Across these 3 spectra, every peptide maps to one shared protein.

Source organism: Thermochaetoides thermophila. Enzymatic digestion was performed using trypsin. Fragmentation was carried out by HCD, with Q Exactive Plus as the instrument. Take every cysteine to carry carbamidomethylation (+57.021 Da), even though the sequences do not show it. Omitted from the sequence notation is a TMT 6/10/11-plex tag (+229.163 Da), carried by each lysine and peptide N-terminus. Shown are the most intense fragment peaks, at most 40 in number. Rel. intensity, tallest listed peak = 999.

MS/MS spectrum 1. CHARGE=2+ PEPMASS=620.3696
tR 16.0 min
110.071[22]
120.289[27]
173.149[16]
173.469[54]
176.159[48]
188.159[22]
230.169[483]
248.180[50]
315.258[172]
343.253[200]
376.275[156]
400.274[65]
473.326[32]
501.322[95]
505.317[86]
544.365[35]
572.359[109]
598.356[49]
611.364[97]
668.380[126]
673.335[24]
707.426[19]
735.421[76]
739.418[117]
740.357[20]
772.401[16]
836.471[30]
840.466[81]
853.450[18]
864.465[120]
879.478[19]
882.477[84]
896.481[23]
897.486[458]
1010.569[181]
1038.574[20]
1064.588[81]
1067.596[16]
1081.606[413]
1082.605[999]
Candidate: IGTAYEK
Estimated probability: 99%
Ion assignments: tag ion = 230.169; a1 = 315.258; b1 = 343.253; y1 = 376.275; b2 = 400.274; a3 = 473.326; b3 = 501.322; y2 = 505.317; a4 = 544.365; b4 = 572.359; p-H2O++ = 611.364; y3 = 668.380; a5 = 707.426; b5 = 735.421; y4 = 739.418; a6 = 836.471; y5 = 840.466; b6 = 864.465; y6-H2O = 879.478; y6 = 897.486

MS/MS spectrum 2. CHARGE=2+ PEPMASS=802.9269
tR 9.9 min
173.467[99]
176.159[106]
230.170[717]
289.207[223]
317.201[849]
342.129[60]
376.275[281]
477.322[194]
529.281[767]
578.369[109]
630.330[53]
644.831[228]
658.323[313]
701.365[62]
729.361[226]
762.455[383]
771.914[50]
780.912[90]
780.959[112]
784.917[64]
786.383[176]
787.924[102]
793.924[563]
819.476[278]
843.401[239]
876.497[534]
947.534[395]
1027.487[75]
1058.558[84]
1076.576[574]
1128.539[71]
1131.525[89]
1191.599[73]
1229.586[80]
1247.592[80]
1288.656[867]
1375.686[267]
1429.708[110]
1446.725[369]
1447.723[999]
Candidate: SPDEAGGPSTTK
Estimated probability: 99%
Ion assignments: tag ion = 230.170; a1 = 289.207; b1 = 317.201; int(PDE) = 342.129; y1 = 376.275; y2 = 477.322; b3 = 529.281; y3 = 578.369; a4 = 630.330; y11++ = 644.831; b4 = 658.323; a5 = 701.365; b5 = 729.361; y5 = 762.455; b6 = 786.383; p-H2O++ = 793.924; y6 = 819.476; b7 = 843.401; y7 = 876.497; y8 = 947.534; b9 = 1027.487; y9-H2O = 1058.558; y9 = 1076.576; b10 = 1128.539; y10 = 1191.599; b11 = 1229.586; y11 = 1288.656

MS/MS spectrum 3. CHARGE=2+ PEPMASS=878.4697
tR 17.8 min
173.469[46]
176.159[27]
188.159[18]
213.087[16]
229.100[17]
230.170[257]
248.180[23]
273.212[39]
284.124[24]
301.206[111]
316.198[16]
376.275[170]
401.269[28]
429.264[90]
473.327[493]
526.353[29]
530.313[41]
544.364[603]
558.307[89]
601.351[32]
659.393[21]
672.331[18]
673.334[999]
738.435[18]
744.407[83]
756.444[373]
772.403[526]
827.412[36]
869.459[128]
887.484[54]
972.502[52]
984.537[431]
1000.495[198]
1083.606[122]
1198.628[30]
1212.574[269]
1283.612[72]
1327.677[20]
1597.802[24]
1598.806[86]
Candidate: AQEDVPMPDAPK
Estimated probability: 99%
Ion assignments: int(PD) = 213.087; int(PM) = 229.100; tag ion = 230.170; a1 = 273.212; int(PDA) = 284.124; b1 = 301.206; y1 = 376.275; a2 = 401.269; b2 = 429.264; y2 = 473.327; y3-H2O = 526.353; a3 = 530.313; y3 = 544.364; b3 = 558.307; y4 = 659.393; b4 = 673.334; y5-H2O = 738.435; a5 = 744.407; y5 = 756.444; b5 = 772.403; b6 = 869.459; y6 = 887.484; a7 = 972.502; y7 = 984.537; b7 = 1000.495; y8 = 1083.606; y9 = 1198.628; b9 = 1212.574; b10 = 1283.612; y10 = 1327.677

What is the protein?
Putative heat shock protein (CTHT_0055270, G0SBY8, Chaetomium thermophilum).

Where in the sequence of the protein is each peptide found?
SPDEAGGPSTTK (202-213), AQEDVPMPDAPK (214-225), IGTAYEK (337-343).

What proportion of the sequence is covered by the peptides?
5% of the protein: 31 of 583 residues.